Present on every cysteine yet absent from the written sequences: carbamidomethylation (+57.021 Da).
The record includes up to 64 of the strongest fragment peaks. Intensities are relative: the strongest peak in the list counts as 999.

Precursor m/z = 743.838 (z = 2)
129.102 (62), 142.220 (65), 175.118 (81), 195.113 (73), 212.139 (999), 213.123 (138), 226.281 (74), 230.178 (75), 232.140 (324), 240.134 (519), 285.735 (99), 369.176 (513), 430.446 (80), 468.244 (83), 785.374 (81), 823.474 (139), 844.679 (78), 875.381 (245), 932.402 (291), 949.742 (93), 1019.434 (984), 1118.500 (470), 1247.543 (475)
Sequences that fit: {"(+26)-NVEVSGPYMHDGR": 0.80}
Observed mass: 1485.661 Da
Marked peaks:
175.118 → y1
212.139 → a2
232.140 → y2
240.134 → b2
369.176 → b3
468.244 → b4
875.381 → y7
932.402 → y8
1019.434 → y9
1118.500 → y10
1247.543 → y11

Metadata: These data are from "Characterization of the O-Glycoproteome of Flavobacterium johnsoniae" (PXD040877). The sample was obtained from Flavobacterium johnsoniae UW101. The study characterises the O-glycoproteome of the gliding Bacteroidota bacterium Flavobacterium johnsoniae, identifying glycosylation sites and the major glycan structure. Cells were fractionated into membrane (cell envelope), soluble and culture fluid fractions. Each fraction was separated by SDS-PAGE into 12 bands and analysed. Sample details: strain: UW101; extract: SDS-PAGE gel bands, trypsin digest. Proteins were digested with trypsin. MS used: Orbitrap Fusion Lumos.